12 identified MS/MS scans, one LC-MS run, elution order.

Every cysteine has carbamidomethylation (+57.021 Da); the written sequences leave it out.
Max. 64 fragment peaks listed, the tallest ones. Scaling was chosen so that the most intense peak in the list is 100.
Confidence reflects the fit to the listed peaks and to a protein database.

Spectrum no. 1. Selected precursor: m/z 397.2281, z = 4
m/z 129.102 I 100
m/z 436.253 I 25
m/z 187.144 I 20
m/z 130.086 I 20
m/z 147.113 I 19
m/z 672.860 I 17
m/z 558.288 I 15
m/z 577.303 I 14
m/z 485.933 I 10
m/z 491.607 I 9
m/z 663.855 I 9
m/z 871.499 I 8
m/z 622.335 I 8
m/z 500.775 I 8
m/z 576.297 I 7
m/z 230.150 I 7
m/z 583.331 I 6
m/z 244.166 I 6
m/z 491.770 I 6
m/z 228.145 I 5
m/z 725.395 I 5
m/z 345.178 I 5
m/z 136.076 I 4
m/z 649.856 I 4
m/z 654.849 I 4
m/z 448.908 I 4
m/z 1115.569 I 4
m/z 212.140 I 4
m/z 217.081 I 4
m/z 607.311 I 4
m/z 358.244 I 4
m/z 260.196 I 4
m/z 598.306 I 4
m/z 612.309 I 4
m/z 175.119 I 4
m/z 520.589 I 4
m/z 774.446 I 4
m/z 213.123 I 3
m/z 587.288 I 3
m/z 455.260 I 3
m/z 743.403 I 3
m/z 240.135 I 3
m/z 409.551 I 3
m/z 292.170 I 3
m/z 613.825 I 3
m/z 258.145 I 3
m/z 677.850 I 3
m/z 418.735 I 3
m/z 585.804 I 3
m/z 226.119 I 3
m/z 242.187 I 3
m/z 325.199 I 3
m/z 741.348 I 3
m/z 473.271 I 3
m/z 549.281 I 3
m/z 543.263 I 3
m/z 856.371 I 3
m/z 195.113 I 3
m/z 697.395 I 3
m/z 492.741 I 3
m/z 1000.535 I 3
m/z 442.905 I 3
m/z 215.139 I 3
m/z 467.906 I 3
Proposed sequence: LKTKDEPQRETLK, 0.99
Residues the ladder does not order: Q8-T11
Peaks accounted for: y1-H2O = 129.102, y7++ = 436.253, y1-NH3 = 130.086, y1 = 147.113, y11++ = 672.860, y9++ = 558.288, y12+++ = 491.607, b11++ = 663.855, y7 = 871.499, y10++ = 622.335, y8++ = 500.775, y8-H2O++ = 491.770, internal PQRETL = 725.395, internal TKD = 345.178, b11-H2O++ = 654.849, y11+++ = 448.908, y9 = 1115.569, internal KTK = 358.244, y2 = 260.196, internal PQRET = 612.309, y6 = 774.446, y10-NH3++ = 613.825, b2 = 242.187, internal KTKD = 473.271, y9-H2O++ = 549.281, y8 = 1000.535, b11+++ = 442.905

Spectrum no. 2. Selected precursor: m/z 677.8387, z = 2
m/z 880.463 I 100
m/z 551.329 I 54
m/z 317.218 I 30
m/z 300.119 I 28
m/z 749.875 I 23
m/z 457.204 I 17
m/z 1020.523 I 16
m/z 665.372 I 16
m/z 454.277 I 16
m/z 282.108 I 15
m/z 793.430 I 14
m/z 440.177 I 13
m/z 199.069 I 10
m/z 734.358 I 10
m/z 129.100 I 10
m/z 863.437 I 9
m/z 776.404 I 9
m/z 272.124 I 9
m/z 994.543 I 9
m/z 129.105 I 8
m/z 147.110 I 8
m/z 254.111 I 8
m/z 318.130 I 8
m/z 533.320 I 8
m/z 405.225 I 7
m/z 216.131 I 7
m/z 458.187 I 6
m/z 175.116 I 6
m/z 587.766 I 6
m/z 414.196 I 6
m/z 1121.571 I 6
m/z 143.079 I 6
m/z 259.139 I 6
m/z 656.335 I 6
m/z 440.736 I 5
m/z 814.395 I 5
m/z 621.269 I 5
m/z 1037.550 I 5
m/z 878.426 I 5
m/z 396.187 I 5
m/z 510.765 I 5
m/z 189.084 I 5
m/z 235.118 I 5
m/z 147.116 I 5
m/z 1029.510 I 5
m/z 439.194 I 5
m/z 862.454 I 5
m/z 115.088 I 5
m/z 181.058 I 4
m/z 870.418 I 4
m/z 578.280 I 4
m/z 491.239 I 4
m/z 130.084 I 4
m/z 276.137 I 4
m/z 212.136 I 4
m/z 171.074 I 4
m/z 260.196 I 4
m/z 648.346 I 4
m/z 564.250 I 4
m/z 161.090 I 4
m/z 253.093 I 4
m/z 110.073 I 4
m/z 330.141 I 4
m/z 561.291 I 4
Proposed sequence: [Carbamyl]-SSTRSQNPHGLK, 0.90
Residues the ladder does not order: S1-R4
Peaks accounted for: y8 = 880.463, y5 = 551.329, y3 = 317.218, y6 = 665.372, y4 = 454.277, y7 = 793.430, y8-NH3 = 863.437, y7-NH3 = 776.404, y1 = 147.110, internal PHGL = 405.225, y8++ = 440.736, internal PH = 235.118, y8-H2O = 862.454, y1-NH3 = 130.084, y2 = 260.196, y6-NH3 = 648.346, immonium H = 110.073, internal SQN = 330.141

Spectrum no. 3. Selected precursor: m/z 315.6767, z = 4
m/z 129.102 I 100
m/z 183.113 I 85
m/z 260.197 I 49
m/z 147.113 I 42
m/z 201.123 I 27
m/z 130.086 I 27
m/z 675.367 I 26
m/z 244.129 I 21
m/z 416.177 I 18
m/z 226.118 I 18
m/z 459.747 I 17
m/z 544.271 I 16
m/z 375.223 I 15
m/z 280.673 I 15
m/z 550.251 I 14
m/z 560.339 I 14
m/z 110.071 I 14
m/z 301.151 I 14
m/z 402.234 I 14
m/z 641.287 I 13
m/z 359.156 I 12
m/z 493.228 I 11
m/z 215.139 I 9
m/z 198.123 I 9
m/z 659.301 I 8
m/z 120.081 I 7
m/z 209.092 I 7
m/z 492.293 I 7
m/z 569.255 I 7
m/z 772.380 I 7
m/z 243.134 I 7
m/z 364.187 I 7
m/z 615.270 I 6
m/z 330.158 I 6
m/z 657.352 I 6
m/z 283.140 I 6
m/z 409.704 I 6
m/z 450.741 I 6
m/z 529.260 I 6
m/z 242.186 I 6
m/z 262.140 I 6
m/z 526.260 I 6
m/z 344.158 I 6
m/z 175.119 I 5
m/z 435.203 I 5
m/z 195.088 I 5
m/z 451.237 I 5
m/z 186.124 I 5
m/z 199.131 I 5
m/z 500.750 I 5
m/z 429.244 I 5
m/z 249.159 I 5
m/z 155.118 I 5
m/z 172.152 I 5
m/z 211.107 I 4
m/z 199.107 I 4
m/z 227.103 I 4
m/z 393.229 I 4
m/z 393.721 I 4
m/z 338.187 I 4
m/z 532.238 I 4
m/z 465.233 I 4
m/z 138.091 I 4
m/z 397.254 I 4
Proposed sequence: IEVDKN[Deamidated]GKDLK, 0.99
Residues the ladder does not order: I1-E2, G7-K8
Peaks accounted for: y1-H2O = 129.102, y2 = 260.197, y1 = 147.113, y1-NH3 = 130.086, y6 = 675.367, internal DKN[Deamidated]G = 416.177, y8++ = 459.747, y3 = 375.223, y5++ = 280.673, y5 = 560.339, internal KN[Deamidated]G = 301.151, y7++ = 402.234, internal DKN[Deamidated] = 359.156, a2 = 215.139, b2 = 243.134, y6-H2O = 657.352, y8-H2O++ = 450.741, y2-H2O = 242.186, y8-NH3++ = 451.237, b9++ = 500.750, internal KN[Deamidated]GK = 429.244, y7-H2O++ = 393.229, y7-NH3++ = 393.721, y6++ = 338.187

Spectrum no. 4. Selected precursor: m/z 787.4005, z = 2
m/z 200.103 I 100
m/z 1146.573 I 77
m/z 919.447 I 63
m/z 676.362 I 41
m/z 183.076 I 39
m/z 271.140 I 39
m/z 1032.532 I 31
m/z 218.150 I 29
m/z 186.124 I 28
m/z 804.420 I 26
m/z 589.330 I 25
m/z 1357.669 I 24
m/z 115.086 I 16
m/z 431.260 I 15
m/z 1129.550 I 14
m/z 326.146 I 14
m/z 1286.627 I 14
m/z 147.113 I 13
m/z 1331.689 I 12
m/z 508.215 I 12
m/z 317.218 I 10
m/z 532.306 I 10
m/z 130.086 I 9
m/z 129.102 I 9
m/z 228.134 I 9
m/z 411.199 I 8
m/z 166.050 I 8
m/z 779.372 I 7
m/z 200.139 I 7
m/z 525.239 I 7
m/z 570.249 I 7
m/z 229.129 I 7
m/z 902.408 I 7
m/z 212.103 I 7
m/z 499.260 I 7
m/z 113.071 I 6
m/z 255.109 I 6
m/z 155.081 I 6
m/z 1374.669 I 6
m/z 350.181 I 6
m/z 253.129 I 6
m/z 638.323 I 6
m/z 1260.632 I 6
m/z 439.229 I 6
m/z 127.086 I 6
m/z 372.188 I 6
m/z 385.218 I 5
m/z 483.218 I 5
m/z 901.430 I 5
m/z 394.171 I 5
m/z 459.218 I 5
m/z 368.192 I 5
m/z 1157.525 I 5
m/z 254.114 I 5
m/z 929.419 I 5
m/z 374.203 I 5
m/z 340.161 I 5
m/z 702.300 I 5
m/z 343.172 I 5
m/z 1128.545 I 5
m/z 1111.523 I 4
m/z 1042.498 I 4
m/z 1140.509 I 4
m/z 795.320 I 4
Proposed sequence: AQAR[Deamidated]NLDQSGTNVAK, 0.99
Residues the ladder does not order: A1-Q2
Peaks accounted for: b2 = 200.103, y11 = 1146.573, y9 = 919.447, y7 = 676.362, b2-NH3 = 183.076, b3 = 271.140, y10 = 1032.532, y2 = 218.150, y8 = 804.420, y6 = 589.330, y13-NH3 = 1357.669, y4 = 431.260, y11-NH3 = 1129.550, y12-NH3 = 1286.627, y1 = 147.113, y3 = 317.218, y5 = 532.306, y1-NH3 = 130.086, y1-H2O = 129.102, internal NL = 228.134, b4-NH3 = 411.199, y2-H2O = 200.139, b5-NH3 = 525.239, internal AR[Deamidated] = 229.129, b3-H2O = 253.129, b6-NH3 = 638.323, internal GTNV = 372.188, internal R[Deamidated]NL = 385.218, y9-H2O = 901.430, b3-NH3 = 254.114, internal AR[Deamidated]N = 343.172, b10 = 1042.498

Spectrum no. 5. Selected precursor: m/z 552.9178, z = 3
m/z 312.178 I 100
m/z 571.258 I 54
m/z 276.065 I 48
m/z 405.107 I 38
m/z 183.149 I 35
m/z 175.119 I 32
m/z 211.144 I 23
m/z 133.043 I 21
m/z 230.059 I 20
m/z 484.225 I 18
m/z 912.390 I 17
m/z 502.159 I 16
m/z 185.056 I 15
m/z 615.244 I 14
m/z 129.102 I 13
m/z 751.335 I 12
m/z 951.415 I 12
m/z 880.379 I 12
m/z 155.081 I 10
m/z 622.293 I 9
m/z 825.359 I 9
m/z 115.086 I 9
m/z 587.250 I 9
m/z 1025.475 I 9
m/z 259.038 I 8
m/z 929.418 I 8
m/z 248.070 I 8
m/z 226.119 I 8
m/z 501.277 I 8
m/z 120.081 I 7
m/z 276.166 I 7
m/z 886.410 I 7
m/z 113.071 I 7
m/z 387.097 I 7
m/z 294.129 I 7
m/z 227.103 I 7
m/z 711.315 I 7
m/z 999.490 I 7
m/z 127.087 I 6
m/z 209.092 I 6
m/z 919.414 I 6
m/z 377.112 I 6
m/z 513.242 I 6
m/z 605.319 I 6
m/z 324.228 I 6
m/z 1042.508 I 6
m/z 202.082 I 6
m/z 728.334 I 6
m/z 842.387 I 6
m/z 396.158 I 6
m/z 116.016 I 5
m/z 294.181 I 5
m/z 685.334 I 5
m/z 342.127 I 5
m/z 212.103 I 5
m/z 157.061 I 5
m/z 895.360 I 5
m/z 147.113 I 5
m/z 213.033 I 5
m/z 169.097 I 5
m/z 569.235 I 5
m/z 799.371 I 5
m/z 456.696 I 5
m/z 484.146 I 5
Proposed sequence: CDEPILSNR[Deamidated]SGDHR, 0.99
Residues the ladder does not order: C1-D2, N8-R9, G11-D12
Peaks accounted for: y2 = 312.178, y5 = 571.258, b2 = 276.065, b3 = 405.107, internal PI-CO = 183.149, y1 = 175.119, internal PI = 211.144, a1 = 133.043, y4 = 484.225, b4 = 502.159, b5 = 615.244, y7-NH3 = 825.359, a5 = 587.250, y9-NH3 = 1025.475, a2 = 248.070, b3-H2O = 387.097, internal EP = 227.103, y6-NH3 = 711.315, internal EP-H2O = 209.092, a3 = 377.112, y9-NH3++ = 513.242, internal PIL = 324.228, y9 = 1042.508, internal SN = 202.082, b6 = 728.334, y7 = 842.387, internal DEP = 342.127, y8-NH3++ = 456.696, b4-H2O = 484.146

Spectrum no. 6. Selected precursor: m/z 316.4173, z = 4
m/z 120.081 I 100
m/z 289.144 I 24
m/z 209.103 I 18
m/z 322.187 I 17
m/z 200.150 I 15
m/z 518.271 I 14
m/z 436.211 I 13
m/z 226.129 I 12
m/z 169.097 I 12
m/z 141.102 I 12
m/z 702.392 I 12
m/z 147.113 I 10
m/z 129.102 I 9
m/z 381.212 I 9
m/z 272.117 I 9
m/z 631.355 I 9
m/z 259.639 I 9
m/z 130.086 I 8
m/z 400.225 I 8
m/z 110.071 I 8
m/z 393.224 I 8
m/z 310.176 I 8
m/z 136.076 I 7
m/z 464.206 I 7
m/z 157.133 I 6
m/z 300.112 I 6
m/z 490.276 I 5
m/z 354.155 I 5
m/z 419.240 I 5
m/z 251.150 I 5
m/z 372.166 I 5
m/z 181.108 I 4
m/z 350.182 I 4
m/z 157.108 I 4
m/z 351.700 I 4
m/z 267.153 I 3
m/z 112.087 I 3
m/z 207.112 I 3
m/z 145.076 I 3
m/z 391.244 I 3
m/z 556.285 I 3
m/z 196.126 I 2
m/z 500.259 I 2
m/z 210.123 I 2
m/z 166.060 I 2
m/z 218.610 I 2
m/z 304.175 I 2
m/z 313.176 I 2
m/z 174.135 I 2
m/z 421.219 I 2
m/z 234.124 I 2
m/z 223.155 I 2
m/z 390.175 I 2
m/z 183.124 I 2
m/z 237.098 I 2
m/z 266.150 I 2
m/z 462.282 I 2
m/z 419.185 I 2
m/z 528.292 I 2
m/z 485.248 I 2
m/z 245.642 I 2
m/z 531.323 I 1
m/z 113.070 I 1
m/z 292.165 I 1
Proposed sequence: RCFPAIHAYK, 0.99
Residues the ladder does not order: R1-F3
Peaks accounted for: immonium F = 120.081, a2 = 289.144, internal HA = 209.103, internal AIH = 322.187, y4 = 518.271, a3 = 436.211, internal PA = 169.097, internal PA-CO = 141.102, y6 = 702.392, y1 = 147.113, y1-H2O = 129.102, y3 = 381.212, y5 = 631.355, y4++ = 259.639, y1-NH3 = 130.086, y7++ = 400.225, immonium H = 110.071, internal AIHA = 393.224, y2 = 310.176, immonium Y = 136.076, b3 = 464.206, b2-NH3 = 300.112, internal PAIHA = 490.276, internal PAIH = 419.240, internal IH = 251.150, internal HAY = 372.166, internal HA-CO = 181.108, y6++ = 351.700, y7+++ = 267.153, immonium R-NH3 = 112.087, y4-H2O = 500.259, internal IH-CO = 223.155, internal IHAY = 485.248, y2-H2O = 292.165

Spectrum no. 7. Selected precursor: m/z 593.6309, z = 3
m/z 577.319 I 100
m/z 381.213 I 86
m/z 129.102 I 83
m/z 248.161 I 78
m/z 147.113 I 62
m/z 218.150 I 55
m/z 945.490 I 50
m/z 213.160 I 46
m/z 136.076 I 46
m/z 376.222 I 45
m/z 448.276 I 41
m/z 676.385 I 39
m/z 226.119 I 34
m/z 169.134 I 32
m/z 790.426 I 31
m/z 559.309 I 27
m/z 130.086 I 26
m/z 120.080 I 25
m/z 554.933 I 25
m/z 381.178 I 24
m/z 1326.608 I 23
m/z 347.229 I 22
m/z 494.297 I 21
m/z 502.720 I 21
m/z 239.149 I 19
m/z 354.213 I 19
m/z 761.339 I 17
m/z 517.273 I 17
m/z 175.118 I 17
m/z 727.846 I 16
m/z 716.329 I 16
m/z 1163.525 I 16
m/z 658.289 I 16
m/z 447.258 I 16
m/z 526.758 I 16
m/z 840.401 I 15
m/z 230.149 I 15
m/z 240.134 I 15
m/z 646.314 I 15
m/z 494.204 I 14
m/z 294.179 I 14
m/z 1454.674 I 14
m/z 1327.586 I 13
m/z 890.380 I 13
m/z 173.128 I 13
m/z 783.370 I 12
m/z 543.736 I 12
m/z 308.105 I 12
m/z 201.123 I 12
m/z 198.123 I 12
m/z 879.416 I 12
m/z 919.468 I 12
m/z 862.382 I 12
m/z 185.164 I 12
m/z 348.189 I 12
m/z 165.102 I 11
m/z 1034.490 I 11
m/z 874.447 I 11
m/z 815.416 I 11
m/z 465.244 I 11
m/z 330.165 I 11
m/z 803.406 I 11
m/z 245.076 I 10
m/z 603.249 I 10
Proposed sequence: VPQKYEN[Deamidated]ENVETVTK, 0.98
Residues the ladder does not order: P2-Q3
Peaks accounted for: y5 = 577.319, y1-H2O = 129.102, y2 = 248.161, y1 = 147.113, immonium Y = 136.076, y4 = 448.276, y6 = 676.385, internal PQ = 226.119, a2 = 169.134, y7 = 790.426, y5-H2O = 559.309, y1-NH3 = 130.086, y11 = 1326.608, y3 = 347.229, internal PQK = 354.213, internal PQKYEN[Deamidated] = 761.339, internal PQKY = 517.273, y12++ = 727.846, y10 = 1163.525, y14++ = 840.401, y2-H2O = 230.149, internal PQKYE = 646.314, y12 = 1454.674, internal TV-CO = 173.128, y13-NH3++ = 783.370, b9-NH3++ = 543.736, internal TV = 201.123, internal PQ-CO = 198.123, y8 = 919.468, y9 = 1034.490, internal VET = 330.165, internal EN[Deamidated] = 245.076

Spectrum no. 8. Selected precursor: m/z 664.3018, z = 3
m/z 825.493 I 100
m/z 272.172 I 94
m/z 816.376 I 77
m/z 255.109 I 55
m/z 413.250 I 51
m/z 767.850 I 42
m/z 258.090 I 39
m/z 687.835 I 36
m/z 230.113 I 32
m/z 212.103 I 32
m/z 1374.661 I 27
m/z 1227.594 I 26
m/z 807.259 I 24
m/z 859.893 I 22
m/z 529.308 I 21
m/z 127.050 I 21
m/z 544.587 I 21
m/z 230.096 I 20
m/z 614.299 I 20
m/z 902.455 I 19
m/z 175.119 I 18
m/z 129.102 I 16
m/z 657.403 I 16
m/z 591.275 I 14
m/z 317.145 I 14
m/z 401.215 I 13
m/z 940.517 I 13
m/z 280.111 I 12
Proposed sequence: [Carbamyl]-TQSPCFGDDDPAKKEPR, 0.99
Residues the ladder does not order: T1-Q2, G7-D9, P11-A12
Peaks accounted for: y7 = 825.493, y2 = 272.172, y14++ = 816.376, b2-H2O = 255.109, y7++ = 413.250, y13++ = 767.850, internal PC = 258.090, y12++ = 687.835, y12 = 1374.661, y11 = 1227.594, y15++ = 859.893, y4 = 529.308, y14+++ = 544.587, internal PC-CO = 230.096, y11++ = 614.299, y1 = 175.119, y5 = 657.403, y3 = 401.215, y8 = 940.517

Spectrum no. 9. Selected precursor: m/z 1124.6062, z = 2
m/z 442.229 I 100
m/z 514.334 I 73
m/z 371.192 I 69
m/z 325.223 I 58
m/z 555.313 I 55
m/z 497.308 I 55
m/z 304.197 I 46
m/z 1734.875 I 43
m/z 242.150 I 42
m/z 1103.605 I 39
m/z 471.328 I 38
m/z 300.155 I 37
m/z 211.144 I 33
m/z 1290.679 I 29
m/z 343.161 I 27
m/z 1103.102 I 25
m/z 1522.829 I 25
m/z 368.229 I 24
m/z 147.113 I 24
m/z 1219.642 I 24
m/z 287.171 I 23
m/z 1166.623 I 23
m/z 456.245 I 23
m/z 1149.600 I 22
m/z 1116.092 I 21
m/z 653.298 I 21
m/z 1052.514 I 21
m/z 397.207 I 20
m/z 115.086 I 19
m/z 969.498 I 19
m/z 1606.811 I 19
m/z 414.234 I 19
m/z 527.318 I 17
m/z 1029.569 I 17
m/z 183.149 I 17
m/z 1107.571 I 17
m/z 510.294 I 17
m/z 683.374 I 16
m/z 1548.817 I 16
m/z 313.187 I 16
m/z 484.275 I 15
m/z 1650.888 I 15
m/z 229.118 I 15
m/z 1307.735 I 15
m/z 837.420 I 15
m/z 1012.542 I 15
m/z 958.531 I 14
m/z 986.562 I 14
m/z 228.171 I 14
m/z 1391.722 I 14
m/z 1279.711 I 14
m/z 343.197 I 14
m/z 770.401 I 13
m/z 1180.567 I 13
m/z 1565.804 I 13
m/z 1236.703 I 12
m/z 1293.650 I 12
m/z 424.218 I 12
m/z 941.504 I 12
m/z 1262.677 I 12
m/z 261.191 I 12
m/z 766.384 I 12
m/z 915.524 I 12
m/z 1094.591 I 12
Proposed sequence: AAVEALQSQALHATSQQPLR[Deamidated]K, 0.99
Residues the ladder does not order: A1-V3, Q9-A10, S15-Q16, P18-L19
Peaks accounted for: b5 = 442.229, y4 = 514.334, b4 = 371.192, b6 = 555.313, y4-NH3 = 497.308, y2 = 304.197, b17 = 1734.875, b3 = 242.150, internal AVE = 300.155, internal PL = 211.144, b13 = 1290.679, internal PLR[Deamidated] = 368.229, y1 = 147.113, b12 = 1219.642, y2-NH3 = 287.171, y10 = 1166.623, y10-NH3 = 1149.600, prec-NH3++ = 1116.092, a2 = 115.086, b10 = 969.498, b16 = 1606.811, a5 = 414.234, a6 = 527.318, y9 = 1029.569, internal PL-CO = 183.149, b7 = 683.374, y14-NH3 = 1548.817, internal ALQ = 313.187, internal VE = 229.118, y9-NH3 = 1012.542, y8 = 958.531, b14 = 1391.722, y11 = 1279.711, a4 = 343.197, b8 = 770.401, b5-H2O = 424.218, y8-NH3 = 941.504, y11-NH3 = 1262.677

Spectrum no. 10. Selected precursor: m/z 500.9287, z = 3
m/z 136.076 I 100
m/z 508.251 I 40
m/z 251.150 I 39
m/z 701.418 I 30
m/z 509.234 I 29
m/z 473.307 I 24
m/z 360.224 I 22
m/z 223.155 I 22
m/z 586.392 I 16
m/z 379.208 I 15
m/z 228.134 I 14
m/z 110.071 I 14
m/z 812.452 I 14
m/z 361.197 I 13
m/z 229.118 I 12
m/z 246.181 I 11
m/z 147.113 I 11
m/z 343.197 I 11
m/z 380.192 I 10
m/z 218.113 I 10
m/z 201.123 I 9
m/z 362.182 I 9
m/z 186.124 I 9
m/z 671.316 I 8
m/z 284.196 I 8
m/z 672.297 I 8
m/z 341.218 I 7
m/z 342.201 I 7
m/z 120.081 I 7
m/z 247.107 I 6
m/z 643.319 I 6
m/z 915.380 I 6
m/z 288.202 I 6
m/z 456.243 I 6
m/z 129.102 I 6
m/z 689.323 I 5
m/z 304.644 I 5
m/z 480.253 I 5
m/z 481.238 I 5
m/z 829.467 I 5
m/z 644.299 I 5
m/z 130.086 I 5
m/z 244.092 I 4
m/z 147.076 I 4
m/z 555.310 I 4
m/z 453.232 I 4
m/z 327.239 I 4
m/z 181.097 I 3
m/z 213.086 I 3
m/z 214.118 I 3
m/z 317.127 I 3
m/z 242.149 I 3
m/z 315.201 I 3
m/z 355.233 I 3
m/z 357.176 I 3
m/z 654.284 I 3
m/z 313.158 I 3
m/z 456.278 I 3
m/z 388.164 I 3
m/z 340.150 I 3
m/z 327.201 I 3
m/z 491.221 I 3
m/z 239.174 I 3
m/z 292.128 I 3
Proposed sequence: HLQ[Deamidated]EYQDLLNVK, 0.95
Residues the ladder does not order: H1-L2
Peaks accounted for: immonium Y = 136.076, b2 = 251.150, y6 = 701.418, b4 = 509.234, y4 = 473.307, y3 = 360.224, a2 = 223.155, y5 = 586.392, internal LN = 228.134, immonium H = 110.071, y7-NH3 = 812.452, internal DL = 229.118, y2 = 246.181, y1 = 147.113, y3-NH3 = 343.197, b3 = 380.192, internal DL-CO = 201.123, b3-H2O = 362.182, internal NV-CO = 186.124, b5 = 672.297, internal LLN = 341.218, internal DLL = 342.201, b7 = 915.380, internal DLLN = 456.243, y1-H2O = 129.102, a4 = 481.238, a5 = 644.299, y1-NH3 = 130.086, internal QD = 244.092, internal NV = 214.118, internal QDL = 357.176, b5-H2O = 654.284, y4-NH3 = 456.278, internal LNV = 327.201, b4-H2O = 491.221, internal YQ = 292.128

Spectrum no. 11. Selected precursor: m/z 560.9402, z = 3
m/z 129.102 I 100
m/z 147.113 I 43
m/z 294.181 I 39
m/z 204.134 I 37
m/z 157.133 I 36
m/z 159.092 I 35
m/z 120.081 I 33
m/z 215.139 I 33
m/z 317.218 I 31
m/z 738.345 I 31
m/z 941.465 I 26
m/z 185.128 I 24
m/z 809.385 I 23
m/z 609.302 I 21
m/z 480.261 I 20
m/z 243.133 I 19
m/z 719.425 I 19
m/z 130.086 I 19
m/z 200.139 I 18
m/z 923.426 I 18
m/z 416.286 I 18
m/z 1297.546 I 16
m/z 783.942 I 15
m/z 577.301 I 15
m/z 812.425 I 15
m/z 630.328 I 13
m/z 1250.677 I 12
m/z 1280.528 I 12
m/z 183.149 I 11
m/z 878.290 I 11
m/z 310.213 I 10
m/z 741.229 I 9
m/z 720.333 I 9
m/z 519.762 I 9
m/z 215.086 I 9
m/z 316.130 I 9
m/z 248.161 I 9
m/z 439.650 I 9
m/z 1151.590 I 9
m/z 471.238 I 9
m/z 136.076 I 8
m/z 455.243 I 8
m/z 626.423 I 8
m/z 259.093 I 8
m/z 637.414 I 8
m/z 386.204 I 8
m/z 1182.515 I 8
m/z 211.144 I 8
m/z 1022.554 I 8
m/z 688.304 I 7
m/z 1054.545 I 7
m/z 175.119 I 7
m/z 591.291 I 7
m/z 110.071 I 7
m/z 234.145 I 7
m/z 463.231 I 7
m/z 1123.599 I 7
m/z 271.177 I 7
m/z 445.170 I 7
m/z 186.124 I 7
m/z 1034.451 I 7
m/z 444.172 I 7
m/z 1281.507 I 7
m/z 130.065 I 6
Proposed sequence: LAAKN[Deamidated]MQNAEEWFK, 0.98
Residues the ladder does not order: L1-A2, A3-K4
Peaks accounted for: y1-H2O = 129.102, y1 = 147.113, y2 = 294.181, a2 = 157.133, immonium W = 159.092, immonium F = 120.081, y5 = 738.345, b2 = 185.128, y6 = 809.385, y4 = 609.302, y3 = 480.261, y1-NH3 = 130.086, internal AK = 200.139, y7 = 923.426, y10 = 1297.546, b6 = 630.328, y10-NH3 = 1280.528, y5-H2O = 720.333, internal EW = 316.130, internal EE = 259.093, internal AAKN[Deamidated] = 386.204, y9 = 1182.515, y4-H2O = 591.291, y3-NH3 = 463.231, internal AAK = 271.177, internal EEW = 445.170, y8-NH3 = 1034.451, internal NAEE = 444.172

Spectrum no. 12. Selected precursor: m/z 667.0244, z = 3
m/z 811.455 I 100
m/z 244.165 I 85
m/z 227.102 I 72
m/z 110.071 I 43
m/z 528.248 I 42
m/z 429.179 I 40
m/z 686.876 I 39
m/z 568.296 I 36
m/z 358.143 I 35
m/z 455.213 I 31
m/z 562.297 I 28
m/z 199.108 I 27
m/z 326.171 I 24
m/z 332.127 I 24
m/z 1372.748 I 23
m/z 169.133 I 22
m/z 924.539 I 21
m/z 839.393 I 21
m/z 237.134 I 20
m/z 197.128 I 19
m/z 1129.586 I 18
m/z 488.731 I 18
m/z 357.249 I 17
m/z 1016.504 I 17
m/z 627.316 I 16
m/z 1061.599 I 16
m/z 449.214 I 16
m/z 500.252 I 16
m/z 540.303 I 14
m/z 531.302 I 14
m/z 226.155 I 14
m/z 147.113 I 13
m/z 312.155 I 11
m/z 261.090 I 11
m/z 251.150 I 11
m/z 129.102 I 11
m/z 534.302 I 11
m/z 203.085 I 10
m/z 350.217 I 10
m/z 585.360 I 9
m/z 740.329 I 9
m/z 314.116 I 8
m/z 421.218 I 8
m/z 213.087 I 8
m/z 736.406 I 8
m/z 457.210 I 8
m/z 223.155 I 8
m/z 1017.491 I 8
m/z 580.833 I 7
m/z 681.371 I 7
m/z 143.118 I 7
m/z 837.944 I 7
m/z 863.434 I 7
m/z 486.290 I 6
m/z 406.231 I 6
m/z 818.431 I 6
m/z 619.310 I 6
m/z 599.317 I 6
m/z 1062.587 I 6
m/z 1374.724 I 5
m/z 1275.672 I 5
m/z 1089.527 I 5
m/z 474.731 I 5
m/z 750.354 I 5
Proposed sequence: VPEMAVPDVHLPEVQ[Deamidated]LPK, 0.99
Residues the ladder does not order: V1-P2, P7-D8, P12-E13
Peaks accounted for: y7 = 811.455, y2 = 244.165, internal PE = 227.102, immonium H = 110.071, b5 = 528.248, internal PEMA = 429.179, y12++ = 686.876, internal PEVQ[Deamidated]L = 568.296, internal PEM = 358.143, internal PEVQ[Deamidated] = 455.213, internal PDVHL = 562.297, internal PE-CO = 199.108, b3 = 326.171, internal EMA = 332.127, y12 = 1372.748, a2 = 169.133, y8 = 924.539, b8 = 839.393, internal VH = 237.134, b2 = 197.128, y3 = 357.249, b6 = 627.316, y9 = 1061.599, internal PDVH = 449.214, a5 = 500.252, y9++ = 531.302, y2-H2O = 226.155, y1 = 147.113, internal VPD = 312.155, internal EM = 261.090, internal HL = 251.150, y1-H2O = 129.102, internal MA = 203.085, internal VHL = 350.217, y5 = 585.360, internal EMA-H2O = 314.116, internal PD = 213.087, y13++ = 736.406, b4 = 457.210, internal HL-CO = 223.155, y10++ = 580.833, y4 = 486.290, y7++ = 406.231, a6 = 599.317

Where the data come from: The specimen is from Homo sapiens. Recorded for this sample: clinical group: histologically normal; time: adult; material: spinal cord; extract: basic reversed-phase peptide fractionation; method: basic reversed-phase fractionation, LTQ Orbitrap Elite; fraction: 14. Protease used: trypsin. MS/MS fragmentation: HCD.